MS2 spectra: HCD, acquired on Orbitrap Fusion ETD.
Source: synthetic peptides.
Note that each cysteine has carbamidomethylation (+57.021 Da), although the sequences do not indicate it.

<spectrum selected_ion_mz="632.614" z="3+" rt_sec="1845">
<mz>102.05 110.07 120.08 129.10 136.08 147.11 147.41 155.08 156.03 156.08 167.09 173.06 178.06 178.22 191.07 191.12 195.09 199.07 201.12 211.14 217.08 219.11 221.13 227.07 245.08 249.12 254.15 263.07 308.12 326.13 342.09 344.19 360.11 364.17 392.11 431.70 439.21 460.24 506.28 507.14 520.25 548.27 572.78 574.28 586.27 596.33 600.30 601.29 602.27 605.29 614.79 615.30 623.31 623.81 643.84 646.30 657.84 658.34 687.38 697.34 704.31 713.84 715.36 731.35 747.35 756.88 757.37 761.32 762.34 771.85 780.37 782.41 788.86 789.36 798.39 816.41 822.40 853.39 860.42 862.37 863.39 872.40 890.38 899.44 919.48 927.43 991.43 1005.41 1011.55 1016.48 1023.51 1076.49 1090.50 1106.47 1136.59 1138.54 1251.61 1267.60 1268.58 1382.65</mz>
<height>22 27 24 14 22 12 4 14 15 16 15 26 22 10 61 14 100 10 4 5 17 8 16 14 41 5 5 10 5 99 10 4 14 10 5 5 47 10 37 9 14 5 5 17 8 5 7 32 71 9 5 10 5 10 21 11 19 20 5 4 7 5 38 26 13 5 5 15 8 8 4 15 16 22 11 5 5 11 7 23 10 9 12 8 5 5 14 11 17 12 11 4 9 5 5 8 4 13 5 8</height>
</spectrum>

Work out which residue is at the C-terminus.
Glycine (G)

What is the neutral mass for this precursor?
1894.820 Da, the result of (m/z minus 1.00728) times 3.

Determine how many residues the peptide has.
17 residues.

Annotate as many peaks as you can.
191.07 -> y2 +DG, 195.09 -> b2 +GH, 326.13 -> b3 +M, 439.21 -> b4 +L, 602.27 -> b5 +Y, 715.36 -> b6 +L, 816.41 -> b7 +T, 572.78 -> b10++ +GDR, 601.29 -> b11++ +G, 657.84 -> b12++ +I, 731.35 -> b13++ +M[+15.9949], 788.86 -> b14++ +D, 853.39 -> b15++ +E, 173.06 -> y2-H2O, 308.12 -> b3-H2O, 697.34 -> b6-H2O, 798.39 -> b7-H2O, 167.09 -> a2, 574.28 -> a5, 217.08 -> internal DE-CO, 227.07 -> internal DE-H2O, 245.08 -> internal DE, 263.07 -> internal M[+15.9949]D, 342.09 -> internal DED-H2O, 360.11 -> internal DED, 392.11 -> internal M[+15.9949]DE, 507.14 -> internal M[+15.9949]DED, 102.05 -> imm E, 110.07 -> imm H, 136.08 -> imm Y, 658.34 -> b12++ isotope, 789.36 -> b14++ isotope

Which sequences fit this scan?
GHMLYLTGDRGIM[+15.9949]DEDG
Est. probability: 99%

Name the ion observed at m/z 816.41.
It is b7 at m/z 816.41: the first 7 residues (GHMLYLT), charge 1+.

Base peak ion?
The peak at m/z 195.09 comes from b2, that is, the first 2 residues (GH), charge 1+.